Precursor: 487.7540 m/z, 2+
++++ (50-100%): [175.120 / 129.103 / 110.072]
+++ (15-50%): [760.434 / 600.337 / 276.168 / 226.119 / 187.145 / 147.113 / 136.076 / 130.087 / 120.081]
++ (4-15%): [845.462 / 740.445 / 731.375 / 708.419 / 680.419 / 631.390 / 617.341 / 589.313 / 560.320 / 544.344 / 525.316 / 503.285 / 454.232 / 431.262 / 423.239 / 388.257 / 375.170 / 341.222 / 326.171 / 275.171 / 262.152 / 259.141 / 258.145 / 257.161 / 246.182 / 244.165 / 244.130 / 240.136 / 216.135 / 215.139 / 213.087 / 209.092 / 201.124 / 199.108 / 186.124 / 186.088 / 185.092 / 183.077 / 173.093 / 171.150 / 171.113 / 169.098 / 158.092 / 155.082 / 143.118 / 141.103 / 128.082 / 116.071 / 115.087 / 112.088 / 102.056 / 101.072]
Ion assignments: y1 (147.113); y2 (275.171); y3 (388.257); y4 (503.285); y5 (600.337); y6 (731.375); b2 (244.130); b3 (375.170); y1-H2O (129.103); y1-NH3 (130.087); y2-H2O (257.161); y2-NH3 (258.145); b2-H2O (226.119); a2 (216.135); imm Q (101.072)
Candidates, best first:
- DKMPDIQK - almost certain
Modified residues: none; Share of listed intensity explained: 32%; Backbone bonds with an ion: 6 of 7; From protein: Prefoldin subunit 3 (NCU02264, V5IMP3); Location: 123-130; Taxon: Neurospora crassa; Measured neutral mass: 973.493 Da; Stretches of unproven order: D1-K2

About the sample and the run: Organism of origin: Neurospora crassa. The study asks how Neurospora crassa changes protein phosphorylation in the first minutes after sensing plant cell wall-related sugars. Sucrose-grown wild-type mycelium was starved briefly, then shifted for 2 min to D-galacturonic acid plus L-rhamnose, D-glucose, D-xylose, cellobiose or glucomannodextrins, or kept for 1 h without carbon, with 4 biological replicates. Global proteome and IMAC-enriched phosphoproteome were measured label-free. Sample conditions: strain: FGSC 2489; genotype: wild type; medium: Vogel's salts, pre-grown on 2% sucrose; treatment: D-xylose; dose: 2 mM; time: 2 minute. The sample was digested using trypsin. Measurements were performed with Q Exactive as the instrument.